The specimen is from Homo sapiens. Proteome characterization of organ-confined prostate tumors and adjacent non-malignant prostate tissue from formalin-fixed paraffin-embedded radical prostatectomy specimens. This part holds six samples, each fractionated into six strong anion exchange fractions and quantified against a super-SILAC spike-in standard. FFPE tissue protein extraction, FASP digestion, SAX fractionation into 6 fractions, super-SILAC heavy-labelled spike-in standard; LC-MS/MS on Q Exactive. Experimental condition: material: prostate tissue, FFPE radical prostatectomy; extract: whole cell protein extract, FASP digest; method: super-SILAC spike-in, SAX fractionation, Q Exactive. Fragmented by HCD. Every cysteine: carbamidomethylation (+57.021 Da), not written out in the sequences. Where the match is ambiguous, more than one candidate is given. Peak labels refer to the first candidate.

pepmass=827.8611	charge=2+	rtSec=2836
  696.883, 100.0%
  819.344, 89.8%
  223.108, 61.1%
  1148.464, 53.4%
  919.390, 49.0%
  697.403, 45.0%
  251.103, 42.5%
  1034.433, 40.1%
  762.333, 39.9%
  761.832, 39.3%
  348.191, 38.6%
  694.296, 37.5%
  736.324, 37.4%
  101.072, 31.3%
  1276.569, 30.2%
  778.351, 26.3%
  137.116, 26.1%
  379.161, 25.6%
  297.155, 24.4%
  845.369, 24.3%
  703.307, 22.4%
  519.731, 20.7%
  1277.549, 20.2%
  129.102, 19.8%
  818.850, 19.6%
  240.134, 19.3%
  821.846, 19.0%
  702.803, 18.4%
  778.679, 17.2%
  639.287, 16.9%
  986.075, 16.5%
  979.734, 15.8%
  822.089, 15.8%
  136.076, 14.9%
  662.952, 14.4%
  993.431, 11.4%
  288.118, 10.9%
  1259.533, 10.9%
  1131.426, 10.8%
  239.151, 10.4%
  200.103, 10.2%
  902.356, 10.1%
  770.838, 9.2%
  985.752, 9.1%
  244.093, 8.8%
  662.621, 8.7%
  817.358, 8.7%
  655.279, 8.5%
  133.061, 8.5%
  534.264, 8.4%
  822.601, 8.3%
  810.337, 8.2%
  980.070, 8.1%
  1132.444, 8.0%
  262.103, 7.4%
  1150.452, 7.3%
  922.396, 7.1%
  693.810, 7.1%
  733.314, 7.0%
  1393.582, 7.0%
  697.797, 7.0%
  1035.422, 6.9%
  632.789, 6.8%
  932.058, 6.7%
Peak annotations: {"133.061": "y1 +N", "262.103": "y2 +E", "733.314": "y6", "919.390": "y7 +W", "1034.433": "y8 +D", "1148.464": "y9 +N", "1276.569": "y10 +K", "702.803": "y11^2 +Q", "251.103": "b2 +SY", "379.161": "b3 +Q", "736.324": "b6 +KND", "922.396": "b7 +W", "632.789": "b10^2 +RDA", "761.832": "b12^2 +EE", "244.093": "y2-H2O", "902.356": "y7-NH3", "1131.426": "y9-NH3", "1259.533": "y10-NH3", "693.810": "y11-H2O^2", "694.296": "y11-NH3^2", "223.108": "a2", "818.850": "precursor-H2O^2", "819.344": "precursor-NH3^2", "534.264": "int. YQKN", "101.072": "Q immonium", "136.076": "Y immonium", "703.307": "y11^2 13C", "762.333": "b12^2 13C"}
Best match: SYQKNDWRDAEEN, very strong
Modified residues: none
Molecular formula: C69H99N21O27
Calculated monoisotopic mass: 1653.7019 Da
Precursor mass error: +3.5 ppm
Share of listed intensity explained: 54%
Protein match: Caldesmon (CALD1, Q05682)
Organism: Homo sapiens